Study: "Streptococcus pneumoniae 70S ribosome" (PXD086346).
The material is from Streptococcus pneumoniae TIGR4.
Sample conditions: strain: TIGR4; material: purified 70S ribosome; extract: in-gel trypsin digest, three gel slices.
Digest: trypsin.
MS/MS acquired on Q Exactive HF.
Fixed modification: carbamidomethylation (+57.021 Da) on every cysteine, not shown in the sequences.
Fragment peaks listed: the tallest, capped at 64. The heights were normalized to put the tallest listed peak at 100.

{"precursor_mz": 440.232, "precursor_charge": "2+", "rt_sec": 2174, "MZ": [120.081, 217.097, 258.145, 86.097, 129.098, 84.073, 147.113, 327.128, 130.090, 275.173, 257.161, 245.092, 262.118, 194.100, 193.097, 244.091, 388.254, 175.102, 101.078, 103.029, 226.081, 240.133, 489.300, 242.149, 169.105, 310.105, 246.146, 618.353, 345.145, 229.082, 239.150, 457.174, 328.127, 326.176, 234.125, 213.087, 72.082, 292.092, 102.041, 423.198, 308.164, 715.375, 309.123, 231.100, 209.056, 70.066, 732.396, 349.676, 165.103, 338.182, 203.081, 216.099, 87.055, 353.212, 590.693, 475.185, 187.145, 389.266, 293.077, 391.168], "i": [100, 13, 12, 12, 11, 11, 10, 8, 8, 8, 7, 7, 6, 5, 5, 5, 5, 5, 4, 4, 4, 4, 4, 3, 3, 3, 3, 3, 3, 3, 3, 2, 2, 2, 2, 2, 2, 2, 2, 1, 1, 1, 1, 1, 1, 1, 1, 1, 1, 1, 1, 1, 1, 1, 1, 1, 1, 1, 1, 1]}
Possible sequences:
* FNETIQK 99%
Formula: C39H62N10O13
Intensity explained: 61%
Bonds covered: 6 of 6
Source protein: Large ribosomal subunit protein uL1 (rplA, P66095)
Protein positions: 192-198
Cleavage: one end was not made by the enzyme
Order not fixed by the main ion series: none
Ions assigned: immonium L/I = 86.097 | immonium N = 87.055 | immonium F = 120.081 | y1 = 147.113 | internal-ET-H2O = 213.087 | internal-ET = 231.100 | a2 = 234.125 | internal-IQ = 242.149 | b2-NH3 = 245.092 | y2-H2O = 257.161 | y2-NH3 = 258.145 | b2 = 262.118 | y2 = 275.173 | internal-NET-H2O = 327.128 | internal-NET = 345.145 | y3 = 388.254 | b3 = 391.168 | b4-NH3 = 475.185 | y4 = 489.300 | y5 = 618.353 | y6-NH3 = 715.375 | y6 = 732.396